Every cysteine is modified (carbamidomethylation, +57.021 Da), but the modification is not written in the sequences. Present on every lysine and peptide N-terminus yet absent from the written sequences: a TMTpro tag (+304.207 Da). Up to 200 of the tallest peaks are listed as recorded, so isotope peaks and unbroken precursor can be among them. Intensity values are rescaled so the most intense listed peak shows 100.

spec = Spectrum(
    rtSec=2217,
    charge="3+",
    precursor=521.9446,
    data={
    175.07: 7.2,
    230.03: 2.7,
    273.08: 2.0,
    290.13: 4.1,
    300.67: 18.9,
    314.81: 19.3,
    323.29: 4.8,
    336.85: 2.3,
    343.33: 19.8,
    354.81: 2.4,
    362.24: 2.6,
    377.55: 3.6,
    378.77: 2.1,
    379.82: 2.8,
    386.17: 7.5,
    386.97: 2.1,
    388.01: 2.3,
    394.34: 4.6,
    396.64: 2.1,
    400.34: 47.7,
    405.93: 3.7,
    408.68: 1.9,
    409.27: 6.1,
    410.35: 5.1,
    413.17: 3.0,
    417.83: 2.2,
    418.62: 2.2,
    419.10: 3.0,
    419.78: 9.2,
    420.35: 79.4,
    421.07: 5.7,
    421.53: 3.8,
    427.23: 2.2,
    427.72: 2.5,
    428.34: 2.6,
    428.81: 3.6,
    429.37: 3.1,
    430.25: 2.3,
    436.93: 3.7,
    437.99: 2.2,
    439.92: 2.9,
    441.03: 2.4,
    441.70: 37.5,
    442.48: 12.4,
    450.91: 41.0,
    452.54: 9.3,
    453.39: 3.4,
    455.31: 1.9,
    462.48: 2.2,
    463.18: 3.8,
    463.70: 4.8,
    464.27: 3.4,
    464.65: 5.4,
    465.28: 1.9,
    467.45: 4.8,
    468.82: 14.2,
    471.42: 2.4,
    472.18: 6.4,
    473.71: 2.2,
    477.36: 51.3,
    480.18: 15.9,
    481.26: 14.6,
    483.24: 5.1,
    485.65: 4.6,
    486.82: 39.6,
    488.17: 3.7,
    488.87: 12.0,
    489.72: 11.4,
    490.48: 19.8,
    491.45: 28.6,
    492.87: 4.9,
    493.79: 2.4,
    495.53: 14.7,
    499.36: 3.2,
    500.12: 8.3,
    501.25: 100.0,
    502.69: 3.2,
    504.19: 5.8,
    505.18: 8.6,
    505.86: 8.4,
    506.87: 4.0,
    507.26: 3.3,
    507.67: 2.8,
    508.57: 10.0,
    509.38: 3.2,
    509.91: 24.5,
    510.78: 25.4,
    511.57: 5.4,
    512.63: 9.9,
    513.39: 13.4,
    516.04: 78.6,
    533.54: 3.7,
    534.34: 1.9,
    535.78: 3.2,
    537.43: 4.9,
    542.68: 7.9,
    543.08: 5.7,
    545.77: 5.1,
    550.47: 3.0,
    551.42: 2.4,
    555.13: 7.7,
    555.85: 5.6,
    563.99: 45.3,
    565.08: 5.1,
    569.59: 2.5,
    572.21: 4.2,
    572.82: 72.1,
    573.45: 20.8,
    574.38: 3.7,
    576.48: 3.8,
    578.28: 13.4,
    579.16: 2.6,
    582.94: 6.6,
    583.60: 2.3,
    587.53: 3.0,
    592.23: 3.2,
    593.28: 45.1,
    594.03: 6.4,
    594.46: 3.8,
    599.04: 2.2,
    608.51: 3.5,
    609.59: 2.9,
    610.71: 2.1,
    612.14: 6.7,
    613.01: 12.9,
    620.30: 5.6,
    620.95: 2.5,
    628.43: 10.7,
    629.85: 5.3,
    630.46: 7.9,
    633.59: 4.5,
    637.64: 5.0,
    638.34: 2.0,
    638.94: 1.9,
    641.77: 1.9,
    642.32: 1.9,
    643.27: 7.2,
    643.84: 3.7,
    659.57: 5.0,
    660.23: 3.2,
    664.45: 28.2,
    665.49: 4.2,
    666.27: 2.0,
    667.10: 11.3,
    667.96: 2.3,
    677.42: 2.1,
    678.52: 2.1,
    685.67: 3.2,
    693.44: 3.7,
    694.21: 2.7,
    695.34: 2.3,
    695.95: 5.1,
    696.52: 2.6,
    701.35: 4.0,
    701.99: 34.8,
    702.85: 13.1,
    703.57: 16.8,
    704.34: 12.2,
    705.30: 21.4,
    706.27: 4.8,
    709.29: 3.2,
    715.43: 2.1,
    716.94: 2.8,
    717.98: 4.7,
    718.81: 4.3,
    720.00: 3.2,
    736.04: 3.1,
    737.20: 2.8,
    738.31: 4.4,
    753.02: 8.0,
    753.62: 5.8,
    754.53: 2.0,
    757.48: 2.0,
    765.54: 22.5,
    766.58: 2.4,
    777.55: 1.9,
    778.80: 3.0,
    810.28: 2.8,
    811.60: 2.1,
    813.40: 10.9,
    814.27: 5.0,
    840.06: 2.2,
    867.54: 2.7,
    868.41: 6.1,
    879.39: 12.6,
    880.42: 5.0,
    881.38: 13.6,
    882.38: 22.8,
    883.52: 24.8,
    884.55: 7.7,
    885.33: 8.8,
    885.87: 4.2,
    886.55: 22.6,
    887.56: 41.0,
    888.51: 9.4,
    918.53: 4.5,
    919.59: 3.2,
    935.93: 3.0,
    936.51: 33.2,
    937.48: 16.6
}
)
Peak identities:
y3 +YAR	409.27
y5 +LA	593.28
y6 +A	664.45
y7 +T	765.54
y9 +GN	936.51
y9++	468.82
y11++ +AH	572.82
b1 +D	420.35
b2 +A	491.45
b3 +H	628.43
b3++	314.81
b4++ +G	343.33
b5++ +N	400.34
b6++ +T	450.91
b7-H2O++	477.36
p-H2O+++	516.04
y6 isotope	665.49
y7 isotope	766.58
y9 isotope	937.48
Rank 1: DAHGNTALAYAR, high, 99%
Explained intensity: 32%
Backbone bonds with an ion: 8 of 11
Protein's organism: Mus musculus

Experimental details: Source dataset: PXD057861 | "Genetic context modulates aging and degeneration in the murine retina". organism=Mus musculus. The sample: material: retina; mixed conditions: nine mouse strains at 4, 12 and 18 months, both sexes, plus pooled carrier channel. The peptides come from proteins digested with trypsin. Instrument and fragmentation method: Orbitrap Eclipse, CID. The fragment scans are low resolution (about ±0.5 m/z).